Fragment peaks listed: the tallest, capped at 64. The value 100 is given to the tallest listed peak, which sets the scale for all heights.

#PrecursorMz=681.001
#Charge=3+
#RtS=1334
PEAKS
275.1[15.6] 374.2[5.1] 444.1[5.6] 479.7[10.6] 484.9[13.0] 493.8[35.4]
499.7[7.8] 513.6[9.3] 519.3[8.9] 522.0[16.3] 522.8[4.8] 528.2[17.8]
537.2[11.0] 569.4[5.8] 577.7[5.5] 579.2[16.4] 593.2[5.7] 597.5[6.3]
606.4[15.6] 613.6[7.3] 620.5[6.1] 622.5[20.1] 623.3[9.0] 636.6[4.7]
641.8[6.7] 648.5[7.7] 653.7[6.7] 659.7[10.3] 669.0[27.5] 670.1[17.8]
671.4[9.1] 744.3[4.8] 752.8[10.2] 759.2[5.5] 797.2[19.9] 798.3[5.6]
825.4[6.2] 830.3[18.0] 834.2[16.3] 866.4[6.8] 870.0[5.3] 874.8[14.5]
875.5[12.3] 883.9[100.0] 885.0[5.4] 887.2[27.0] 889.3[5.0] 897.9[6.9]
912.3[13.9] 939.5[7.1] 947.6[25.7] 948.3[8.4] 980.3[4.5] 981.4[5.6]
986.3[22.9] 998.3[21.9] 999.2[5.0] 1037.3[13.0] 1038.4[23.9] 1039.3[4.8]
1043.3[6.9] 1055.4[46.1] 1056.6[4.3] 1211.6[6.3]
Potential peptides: {"DMQKGQAAGVGNSIM(ox)YVGAK": "near certain"}
PTMs: oxidation on M15
Molecular formula: C85H141N25O29S2
Calculated monoisotopic mass: 2039.9768 Da
Explained intensity: 73%
Bond coverage: 13 of 19
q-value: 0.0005
Organism: Trichococcus patagoniensis
Residues whose order the peaks leave open: D1-M2, Q3-A7, I14-M15
Fragment assignments: 275.1 -> y3, 374.2 -> y4, 444.1 -> b9++, 493.8 -> b10++, 499.7 -> y9++, 519.3 -> y5-H2O or y10-H2O++, 522.0 -> b11++, 528.2 -> y10++, 537.2 -> y5, 577.7 -> y11++, 579.2 -> b12++, 606.4 -> y12++, 622.5 -> b13++, 641.8 -> y13++, 752.8 -> b15++, 759.2 -> b7, 797.2 -> y7, 798.3 -> y7 isotope, 830.3 -> b8, 834.2 -> b16++ or y17++, 866.4 -> y8-H2O, 874.8 -> b17-H2O++, 883.9 -> b17++, 887.2 -> b9, 897.9 -> y18++, 912.3 -> b18++, 947.6 -> b19++, 980.3 -> y9-H2O, 981.4 -> y9-NH3, 986.3 -> b10, 998.3 -> y9, 999.2 -> y9 isotope, 1038.4 -> y10-NH3, 1039.3 -> y10-NH3 isotope, 1043.3 -> b11, 1055.4 -> y10, 1056.6 -> y10 isotope, 1211.6 -> y12

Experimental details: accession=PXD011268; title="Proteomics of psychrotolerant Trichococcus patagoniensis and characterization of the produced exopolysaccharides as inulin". The sample analysed here came from Trichococcus patagoniensis. Experimental condition: strain: DSM 18806T; material: cells; treatment: growth at 30 °C; extract: French press lysate, in-gel tryptic digest; fraction: gel slice a. Digestion: trypsin. Acquisition details: instrument LTQ Orbitrap, fragmentation CID. The fragment scans are low resolution (about ±0.5 m/z).